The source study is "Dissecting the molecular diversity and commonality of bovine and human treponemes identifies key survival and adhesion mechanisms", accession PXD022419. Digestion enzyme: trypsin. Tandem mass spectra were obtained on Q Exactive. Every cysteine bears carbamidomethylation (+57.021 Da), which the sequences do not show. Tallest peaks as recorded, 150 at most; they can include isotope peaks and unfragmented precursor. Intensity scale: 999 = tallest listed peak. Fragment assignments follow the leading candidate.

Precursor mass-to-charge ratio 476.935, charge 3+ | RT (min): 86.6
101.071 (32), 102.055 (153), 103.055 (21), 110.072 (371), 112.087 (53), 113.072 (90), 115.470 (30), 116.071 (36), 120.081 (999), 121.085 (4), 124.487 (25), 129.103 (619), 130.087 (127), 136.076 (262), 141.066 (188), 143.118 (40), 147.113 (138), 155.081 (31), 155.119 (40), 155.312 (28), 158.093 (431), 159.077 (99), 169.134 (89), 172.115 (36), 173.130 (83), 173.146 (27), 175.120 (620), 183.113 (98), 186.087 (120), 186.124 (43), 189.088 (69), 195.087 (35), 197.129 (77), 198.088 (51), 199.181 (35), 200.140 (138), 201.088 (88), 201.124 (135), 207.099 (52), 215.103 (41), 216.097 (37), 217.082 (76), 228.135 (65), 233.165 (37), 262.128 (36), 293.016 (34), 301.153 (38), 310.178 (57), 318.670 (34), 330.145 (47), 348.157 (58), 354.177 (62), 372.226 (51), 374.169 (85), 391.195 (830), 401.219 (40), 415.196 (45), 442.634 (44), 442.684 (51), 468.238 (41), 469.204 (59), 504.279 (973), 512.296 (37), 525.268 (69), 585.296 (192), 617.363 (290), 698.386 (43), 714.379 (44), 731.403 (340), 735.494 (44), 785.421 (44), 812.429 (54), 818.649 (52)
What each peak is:
immonium E: 102.055
immonium R-17: 112.087
a(2): 158.093
int(LS-28): 173.130
y(1): 175.120
int(LS-18): 183.113
b(2): 186.087
int(GK): 186.124
int(SE-28): 189.088
int(LN-28): 200.140
int(LS): 201.124
int(DV): 215.103
int(SE): 217.082
int(LN): 228.135
int(GKD): 301.153
b(4)-17: 354.177
y(3)-17: 374.169
y(3): 391.195
b(5)-17: 469.204
y(4): 504.279
b(6): 585.296
y(5): 617.363
b(7): 698.386
y(6)-17: 714.379
y(6): 731.403
b(8): 812.429
Leading candidate: NAGKDVLNILSER, probability 99%
Modifications: none
Formula: C60H105N19O21
Calculated mass: 1427.7732 Da
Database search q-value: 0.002
From protein: TatD family hydrolase (HMPREF9195_02370, A0AA87NK27)
Residues whose order the peaks leave open: N1-A2, G3-V6, S11-E12